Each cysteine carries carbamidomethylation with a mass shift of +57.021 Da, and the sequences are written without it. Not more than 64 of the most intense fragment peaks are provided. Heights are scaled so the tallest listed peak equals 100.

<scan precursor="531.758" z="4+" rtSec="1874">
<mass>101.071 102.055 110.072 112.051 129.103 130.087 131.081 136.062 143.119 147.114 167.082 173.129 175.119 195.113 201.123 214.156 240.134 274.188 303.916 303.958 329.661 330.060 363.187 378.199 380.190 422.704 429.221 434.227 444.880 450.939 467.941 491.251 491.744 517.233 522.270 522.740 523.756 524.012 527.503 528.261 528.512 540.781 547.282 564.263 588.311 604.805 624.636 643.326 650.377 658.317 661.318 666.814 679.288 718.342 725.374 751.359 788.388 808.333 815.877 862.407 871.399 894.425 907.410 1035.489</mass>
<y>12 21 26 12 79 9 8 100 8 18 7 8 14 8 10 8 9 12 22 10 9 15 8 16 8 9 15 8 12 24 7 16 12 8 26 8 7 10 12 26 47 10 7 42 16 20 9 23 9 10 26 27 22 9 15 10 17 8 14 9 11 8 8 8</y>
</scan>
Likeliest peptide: KREEDEEGAVNAAHQGEVR, firm
PTMs: none
Calculated mass: 2122.9992 Da
Bond coverage: 9 of 18
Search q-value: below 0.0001
Protein match: Versican core protein (Vcan, E9PYH0)
Location: 1693-1711
Protein's organism: Mus musculus
Assigned peaks: 110.072 (immonium H) | 102.055 (immonium E) | 604.805 (y12^2) | 588.311 (y5) | 491.251 (y9^2) | 725.374 (y6) | 175.119 (y1) | 274.188 (y2) | 101.071 (immonium Q) | 527.503 (prec-NH3^4) | 540.781 (y10^2) | 658.317 (b5) | 329.661 (b5^2) | 522.740 (b9^2) | 434.227 (y8^2) | 363.187 (y6^2)

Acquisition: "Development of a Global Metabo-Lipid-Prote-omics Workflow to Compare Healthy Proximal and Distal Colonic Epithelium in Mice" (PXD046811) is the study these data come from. Material from Mus musculus was analysed. Conditions of this sample: genotype: wild type; health: healthy. The peptides result from digestion with trypsin. The spectra come from Q Exactive HF-X, and fragmentation was by HCD.